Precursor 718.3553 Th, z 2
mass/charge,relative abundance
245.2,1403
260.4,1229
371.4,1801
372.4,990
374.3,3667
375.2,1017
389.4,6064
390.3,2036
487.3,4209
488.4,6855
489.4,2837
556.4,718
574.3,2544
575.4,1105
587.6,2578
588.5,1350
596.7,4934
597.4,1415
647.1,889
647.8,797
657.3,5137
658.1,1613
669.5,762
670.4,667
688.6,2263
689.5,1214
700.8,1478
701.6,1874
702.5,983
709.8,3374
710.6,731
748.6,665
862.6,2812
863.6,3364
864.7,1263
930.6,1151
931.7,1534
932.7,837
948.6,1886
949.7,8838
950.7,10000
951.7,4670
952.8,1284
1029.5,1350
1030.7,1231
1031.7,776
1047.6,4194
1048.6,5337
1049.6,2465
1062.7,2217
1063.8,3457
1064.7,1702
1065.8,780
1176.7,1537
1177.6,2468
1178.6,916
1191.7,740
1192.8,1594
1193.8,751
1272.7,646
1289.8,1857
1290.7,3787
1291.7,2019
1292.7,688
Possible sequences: {"DEELSC[Propionamide]TVVELK": "very likely"}
PTMs: propionamide on C6; Formula: C60H102N14O24S; Calculated mass: 1434.6912 Da; Error: +3.4 ppm; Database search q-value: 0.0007; Precursor neutral mass: 1434.696 Da; Order not shown by the fragments: D1-E2
Assignments: 245.2 (b2) | 260.4 (y2) | 371.4 (y3-H2O) | 374.3 (b3) | 375.2 (b3 iso1) | 389.4 (y3) | 390.3 (y3 iso1) | 487.3 (b4) | 488.4 (y4) | 489.4 (y4 iso1) | 556.4 (b5-H2O) | 574.3 (b5) | 575.4 (b5 iso1) | 587.6 (y5) | 596.7 (y10^2) | 688.6 (y6) | 689.5 (y6 iso1) | 709.8 (prec-H2O^2) | 748.6 (b6) | 862.6 (y7) | 930.6 (b8-H2O) | 948.6 (b8) | 949.7 (y8) | 1029.5 (b9-H2O) | 1047.6 (b9) | 1062.7 (y9) | 1176.7 (b10) | 1191.7 (y10) | 1272.7 (b11-NH3) | 1289.8 (b11)

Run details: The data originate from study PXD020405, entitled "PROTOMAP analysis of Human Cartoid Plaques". The sample was prepared from Homo sapiens. The study compares the proteome of ruptured (ulcerated) regions of human carotid atherosclerotic plaques with stable plaque tissue from the same specimens, using the PROTOMAP approach. Sample details: material: carotid atherosclerotic plaque tissue; clinical group: carotid atherosclerosis; method: SDS-PAGE in-gel tryptic digest, label-free LC-MS/MS; fraction: gel band 9. The proteins had been digested by trypsin. Precursor fragmentation: CID. Fragments were measured at unit resolution, so match them within 0.5 m/z.